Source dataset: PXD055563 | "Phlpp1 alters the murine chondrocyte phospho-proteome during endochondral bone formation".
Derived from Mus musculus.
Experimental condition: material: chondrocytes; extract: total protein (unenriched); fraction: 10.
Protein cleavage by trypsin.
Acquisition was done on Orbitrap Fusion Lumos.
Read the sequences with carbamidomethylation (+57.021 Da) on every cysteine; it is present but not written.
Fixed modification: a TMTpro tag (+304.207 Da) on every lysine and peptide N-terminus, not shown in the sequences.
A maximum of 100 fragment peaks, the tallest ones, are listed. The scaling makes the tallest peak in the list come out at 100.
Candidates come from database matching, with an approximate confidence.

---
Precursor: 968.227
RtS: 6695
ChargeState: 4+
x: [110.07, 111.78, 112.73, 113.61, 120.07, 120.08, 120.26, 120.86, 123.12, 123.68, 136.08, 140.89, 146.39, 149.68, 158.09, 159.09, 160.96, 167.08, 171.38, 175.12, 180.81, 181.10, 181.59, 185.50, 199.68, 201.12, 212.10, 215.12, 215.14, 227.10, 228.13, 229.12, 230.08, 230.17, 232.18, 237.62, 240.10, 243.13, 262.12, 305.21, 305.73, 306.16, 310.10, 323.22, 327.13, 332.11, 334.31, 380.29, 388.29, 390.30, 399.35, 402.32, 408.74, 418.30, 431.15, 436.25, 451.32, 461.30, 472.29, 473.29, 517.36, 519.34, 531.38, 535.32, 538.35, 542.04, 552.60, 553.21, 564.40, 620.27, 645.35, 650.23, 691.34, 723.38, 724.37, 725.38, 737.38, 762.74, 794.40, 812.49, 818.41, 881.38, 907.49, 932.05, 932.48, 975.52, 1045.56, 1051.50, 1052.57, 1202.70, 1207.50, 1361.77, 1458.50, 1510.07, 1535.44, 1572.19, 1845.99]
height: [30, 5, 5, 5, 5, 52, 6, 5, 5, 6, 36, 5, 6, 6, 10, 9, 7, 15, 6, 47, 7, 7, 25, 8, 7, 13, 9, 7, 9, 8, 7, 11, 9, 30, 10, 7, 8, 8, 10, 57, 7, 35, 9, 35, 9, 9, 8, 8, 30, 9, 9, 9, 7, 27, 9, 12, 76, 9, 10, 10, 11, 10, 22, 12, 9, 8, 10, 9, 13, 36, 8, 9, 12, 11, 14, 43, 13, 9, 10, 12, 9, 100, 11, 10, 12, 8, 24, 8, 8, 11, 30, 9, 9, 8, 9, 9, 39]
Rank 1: MVSN(+0.98)GIVEDYKPPFYDVVPNDPSFEDMR [90%]
Calculated mass: 3868.8825 Da
Matched intensity: 35%
Bonds covered: 10 of 27
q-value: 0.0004
Organism: Mus musculus
Identified fragments: 175.12 (y1) | 306.16 (y2) | 881.38 (y7) | 1207.50 (y10) | 436.25 (b1) | 535.32 (b2) | 737.38 (b4) | 794.40 (b5) | 907.49 (b6) | 1845.99 (b11) | 158.09 (y1-NH3) | 327.13 (PND internal) | 620.27 (PPFYD internal) | 120.08 (F immonium) | 136.08 (Y immonium) | 305.21 (cleaved tag)